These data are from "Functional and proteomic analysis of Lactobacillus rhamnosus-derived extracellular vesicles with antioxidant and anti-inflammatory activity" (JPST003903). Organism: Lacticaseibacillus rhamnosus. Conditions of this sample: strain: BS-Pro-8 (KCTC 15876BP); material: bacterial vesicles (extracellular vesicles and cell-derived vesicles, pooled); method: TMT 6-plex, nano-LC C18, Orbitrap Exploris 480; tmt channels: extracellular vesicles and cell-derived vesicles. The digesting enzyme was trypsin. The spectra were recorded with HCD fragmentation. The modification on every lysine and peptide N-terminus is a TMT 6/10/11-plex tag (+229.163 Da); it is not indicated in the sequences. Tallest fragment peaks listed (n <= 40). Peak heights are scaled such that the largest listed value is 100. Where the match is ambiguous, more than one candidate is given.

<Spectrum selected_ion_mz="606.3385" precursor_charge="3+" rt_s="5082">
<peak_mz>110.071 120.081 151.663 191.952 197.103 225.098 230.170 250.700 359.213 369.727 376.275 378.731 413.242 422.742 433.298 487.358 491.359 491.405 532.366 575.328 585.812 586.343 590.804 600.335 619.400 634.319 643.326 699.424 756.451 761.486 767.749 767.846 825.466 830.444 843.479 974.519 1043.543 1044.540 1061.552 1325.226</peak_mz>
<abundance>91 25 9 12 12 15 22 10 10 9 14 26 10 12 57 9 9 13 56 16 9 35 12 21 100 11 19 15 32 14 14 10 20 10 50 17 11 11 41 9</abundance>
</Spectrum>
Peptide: ELNIGSMSHSVGK - 0.99
Modifications: only the fixed ones
Mass error: +1.0 ppm
Explained intensity: 80%
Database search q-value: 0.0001
From protein: PTS system mannose-specific EIIAB component (manX, A0A0D6U8M1)
Position in protein: 258-270
Order not shown by the fragments: L2-N3
Fragment matches:
110.071 imm H
197.103 int(SH-28)
225.098 int(SH)
230.170 whole tag
359.213 b1
369.727 y5-18^2
376.275 y1
378.731 y5^2
413.242 y6-18^2
433.298 y2
532.366 y3
586.343 b3
590.804 b9-18^2
600.335 precursor-18^3
619.400 y4
634.319 b10-18^2
643.326 b10^2
699.424 b4
756.451 b5
825.466 b6-18
843.479 b6
974.519 b7
1043.543 b8-18
1044.540 b8-18 iso1
1061.552 b8